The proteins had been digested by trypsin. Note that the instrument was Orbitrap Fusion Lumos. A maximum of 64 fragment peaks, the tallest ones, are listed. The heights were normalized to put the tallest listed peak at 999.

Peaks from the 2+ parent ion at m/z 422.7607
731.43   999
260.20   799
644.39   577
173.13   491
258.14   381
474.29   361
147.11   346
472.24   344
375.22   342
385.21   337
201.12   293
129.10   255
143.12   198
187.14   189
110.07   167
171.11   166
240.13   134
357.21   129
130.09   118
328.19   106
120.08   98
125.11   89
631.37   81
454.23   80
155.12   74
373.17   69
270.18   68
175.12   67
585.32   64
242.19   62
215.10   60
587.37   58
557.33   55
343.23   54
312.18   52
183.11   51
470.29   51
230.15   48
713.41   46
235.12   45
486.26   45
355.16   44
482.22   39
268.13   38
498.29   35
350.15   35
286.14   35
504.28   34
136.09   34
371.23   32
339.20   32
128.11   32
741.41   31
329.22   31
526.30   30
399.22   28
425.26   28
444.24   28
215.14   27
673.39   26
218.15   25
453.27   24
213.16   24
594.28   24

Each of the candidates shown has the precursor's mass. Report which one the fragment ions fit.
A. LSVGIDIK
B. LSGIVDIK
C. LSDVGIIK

B

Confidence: confident
Interpreted peaks:
y1 147.11
y2 260.20
y3 375.22
y4 474.29
y5 587.37
y6 644.39
y7 731.43
b2 201.12
b3 258.14
b4 371.23
b5 470.29
b6 585.32
y1-H2O 129.10
y1-NH3 130.09
y2-H2O 242.19
y3-H2O 357.21
y7-H2O 713.41
b2-H2O 183.11
b3-H2O 240.13
a2 173.13
a3 230.15
a4 343.23
a6 557.33
int GI-CO 143.12
int GI 171.11
int IV 213.16
int VD 215.10
int GIV 270.18
int IVD 328.19
int GIVD 385.21